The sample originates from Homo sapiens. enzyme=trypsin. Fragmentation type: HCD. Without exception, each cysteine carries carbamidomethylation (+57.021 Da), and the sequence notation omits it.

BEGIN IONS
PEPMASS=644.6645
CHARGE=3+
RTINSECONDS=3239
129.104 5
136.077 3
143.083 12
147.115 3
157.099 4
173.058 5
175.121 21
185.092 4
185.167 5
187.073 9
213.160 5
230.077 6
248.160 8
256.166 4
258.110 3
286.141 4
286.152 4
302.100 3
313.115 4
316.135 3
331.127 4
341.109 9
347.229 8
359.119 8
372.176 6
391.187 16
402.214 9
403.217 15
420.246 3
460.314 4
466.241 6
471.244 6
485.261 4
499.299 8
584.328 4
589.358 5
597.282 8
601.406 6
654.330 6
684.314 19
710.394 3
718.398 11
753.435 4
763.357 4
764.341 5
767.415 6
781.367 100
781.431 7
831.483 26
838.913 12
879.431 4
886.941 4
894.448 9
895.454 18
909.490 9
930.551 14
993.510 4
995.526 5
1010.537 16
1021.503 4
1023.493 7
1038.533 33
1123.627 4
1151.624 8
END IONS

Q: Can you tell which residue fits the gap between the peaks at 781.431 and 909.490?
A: That is a gap of 128.059, so it matches glutamine (Q) (residue mass 128.059).

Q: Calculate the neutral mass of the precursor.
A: From (m/z − 1.00728) × 3 we get 1930.972 Da.

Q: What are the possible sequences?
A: {"[Carbamyl]-VLSRPNAQELPSMYQR": "confident"}

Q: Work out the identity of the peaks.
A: Y immonium 136.077 | b1 143.083 | int PS-CO 157.099 | y1 175.121 | int PS 185.092 | b2 256.166 | int QE 258.110 | y2-NH3 286.152 | int PSM 316.135 | y6^2+ 391.187 | y3 466.241 | b4 499.299 | y4 597.282 | y5 684.314 | b6 710.394 | a7 753.435 | y6-H2O 763.357 | y6-NH3 764.341 | y6 781.367 | b7 781.431 | y14^2+ 838.913 | b15^2+ 879.431 | y15-NH3^2+ 886.941 | y7 894.448 | y15^2+ 895.454 | b8 909.490 | a9 1010.537 | b9-NH3 1021.503 | y8 1023.493 | b9 1038.533 | a10 1123.627 | b10 1151.624